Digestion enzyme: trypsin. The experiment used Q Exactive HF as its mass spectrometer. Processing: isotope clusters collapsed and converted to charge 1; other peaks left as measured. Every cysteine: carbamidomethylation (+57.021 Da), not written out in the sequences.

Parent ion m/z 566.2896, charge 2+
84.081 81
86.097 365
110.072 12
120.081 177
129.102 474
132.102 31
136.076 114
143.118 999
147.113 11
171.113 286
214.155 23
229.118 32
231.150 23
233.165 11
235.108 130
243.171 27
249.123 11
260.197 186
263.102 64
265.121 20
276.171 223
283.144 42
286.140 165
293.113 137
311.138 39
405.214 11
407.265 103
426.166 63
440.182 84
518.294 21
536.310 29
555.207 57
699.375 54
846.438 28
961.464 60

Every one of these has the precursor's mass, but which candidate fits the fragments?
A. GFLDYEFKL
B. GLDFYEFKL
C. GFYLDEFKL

B - GLDFYEFKL.

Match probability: 99%
Labelled peaks:
- 84.081: Imm-K-17
- 86.097: Imm-L/I
- 120.081: Imm-F
- 132.102: y1
- 136.076: Imm-Y
- 143.118: a2
- 171.113: b2
- 229.118: LD internal
- 235.108: DF-28 internal
- 243.171: y2-17
- 260.197: y2
- 263.102: DF internal
- 265.121: YE-28 internal
- 276.171: FK internal
- 283.144: FY-28 internal
- 286.140: b3
- 293.113: YE internal
- 311.138: FY internal
- 405.214: EFK internal
- 407.265: y3
- 426.166: DFY internal
- 440.182: FYE internal
- 518.294: y4-18
- 536.310: y4
- 555.207: DFYE internal
- 699.375: y5
- 846.438: y6
- 961.464: y7